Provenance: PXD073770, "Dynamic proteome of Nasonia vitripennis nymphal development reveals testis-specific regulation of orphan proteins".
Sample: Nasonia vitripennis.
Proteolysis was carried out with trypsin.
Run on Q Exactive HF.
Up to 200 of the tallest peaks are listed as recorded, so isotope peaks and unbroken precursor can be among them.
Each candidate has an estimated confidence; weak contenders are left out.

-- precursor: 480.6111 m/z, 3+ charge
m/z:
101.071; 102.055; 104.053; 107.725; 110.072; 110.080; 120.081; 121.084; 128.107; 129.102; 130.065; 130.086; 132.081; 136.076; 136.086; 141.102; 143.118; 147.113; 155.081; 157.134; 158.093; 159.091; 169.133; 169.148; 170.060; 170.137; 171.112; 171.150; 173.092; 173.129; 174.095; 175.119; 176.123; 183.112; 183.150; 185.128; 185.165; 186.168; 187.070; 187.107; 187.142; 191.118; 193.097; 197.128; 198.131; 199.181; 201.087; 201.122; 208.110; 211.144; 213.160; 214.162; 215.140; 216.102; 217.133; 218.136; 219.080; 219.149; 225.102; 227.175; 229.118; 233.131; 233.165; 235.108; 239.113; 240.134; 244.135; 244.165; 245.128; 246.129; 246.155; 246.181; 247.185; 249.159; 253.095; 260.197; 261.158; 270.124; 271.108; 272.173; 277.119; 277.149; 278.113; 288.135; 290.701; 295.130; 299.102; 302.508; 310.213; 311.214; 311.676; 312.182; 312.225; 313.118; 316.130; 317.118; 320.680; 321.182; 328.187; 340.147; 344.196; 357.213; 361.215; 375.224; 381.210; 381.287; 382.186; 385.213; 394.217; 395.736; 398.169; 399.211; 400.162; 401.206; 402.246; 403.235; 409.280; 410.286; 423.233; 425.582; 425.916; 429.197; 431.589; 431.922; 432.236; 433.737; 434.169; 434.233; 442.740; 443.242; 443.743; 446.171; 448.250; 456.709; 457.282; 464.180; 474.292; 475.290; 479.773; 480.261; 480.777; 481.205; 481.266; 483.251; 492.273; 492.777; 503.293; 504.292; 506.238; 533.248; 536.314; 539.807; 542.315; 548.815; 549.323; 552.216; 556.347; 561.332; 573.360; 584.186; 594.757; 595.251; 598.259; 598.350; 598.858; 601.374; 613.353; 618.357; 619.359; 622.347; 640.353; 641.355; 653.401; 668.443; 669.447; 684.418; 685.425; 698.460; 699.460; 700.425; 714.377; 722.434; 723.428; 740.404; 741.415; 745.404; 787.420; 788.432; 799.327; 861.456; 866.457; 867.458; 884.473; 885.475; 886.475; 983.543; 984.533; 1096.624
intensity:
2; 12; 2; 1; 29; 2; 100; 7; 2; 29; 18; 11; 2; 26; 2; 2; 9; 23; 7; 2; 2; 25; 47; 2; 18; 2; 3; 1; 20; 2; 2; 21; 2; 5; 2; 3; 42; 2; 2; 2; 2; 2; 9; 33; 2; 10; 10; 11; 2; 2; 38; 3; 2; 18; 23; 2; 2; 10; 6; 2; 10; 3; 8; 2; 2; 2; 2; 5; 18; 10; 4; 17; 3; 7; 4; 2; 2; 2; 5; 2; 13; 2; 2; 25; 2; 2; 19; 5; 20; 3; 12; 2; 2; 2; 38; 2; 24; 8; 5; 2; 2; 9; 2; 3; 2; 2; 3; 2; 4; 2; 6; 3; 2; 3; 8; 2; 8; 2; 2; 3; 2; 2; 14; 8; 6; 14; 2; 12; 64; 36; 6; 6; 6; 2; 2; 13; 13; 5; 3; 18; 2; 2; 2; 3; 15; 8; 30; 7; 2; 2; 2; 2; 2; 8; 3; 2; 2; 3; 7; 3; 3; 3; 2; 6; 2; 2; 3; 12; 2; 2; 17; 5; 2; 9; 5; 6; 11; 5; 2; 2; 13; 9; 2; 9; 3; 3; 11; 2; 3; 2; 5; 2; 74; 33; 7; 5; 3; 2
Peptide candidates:
1. FPVLVPFHTLNR	99%
Mods: none | Mass error: +2.1 ppm | Bond coverage: 10 of 11 | Protein: ClpX-type ZB domain-containing protein (100121647, A0A7M7GF59) | Position in protein: 473-484 | Species: Nasonia vitripennis | Measured neutral mass: 1438.811 Da | Residues the ladder does not order: L10-N11
Peak assignments:
imm F	120.081
y(7)	884.473
y(7) 2+	442.740
y(7) 2+ 13C	443.242
y(7) 13C	885.475
y(4)	503.293
imm H	110.072
y(5) 2+	320.680
a(2)	217.133
y(1)	175.119
internal PVL	310.213
b(2)	245.128
y(5)	640.353
y(8) 2+	492.273
y(7)-H2O 2+	433.737
y(11) 3+	431.589
y(5)-H2O 2+	311.676
y(6)	787.420
y(8) 2+ 13C	492.777
internal PVLV	409.280
y(9) 2+	548.815
y(5) 2+ 13C	321.182
y(11) 3+ 13C	431.922
y(3)	402.246
y(4) 13C	504.292
imm F 13C	121.084
y(7) 13C2	886.475
y(7) 2+ 13C2	443.743
y(10) 2+	598.350
y(5) 13C	641.355
y(8)	983.543
y(7)-H2O	866.457
y(6) 2+	394.217
internal PVL 13C	311.214
internal PFH	382.186
y(9)	1096.624
y(9)-H2O 2+	539.807
y(7)-H2O 13C	867.458
internal VLV	312.225
b(4)	457.282
y(1)-NH3	158.093
y(5)-H2O	622.347
b(5)	556.347
b(3)	344.196
y(1) 13C	176.123
internal PVLV 13C	410.286
b(6)	653.401
a(2) 13C	218.136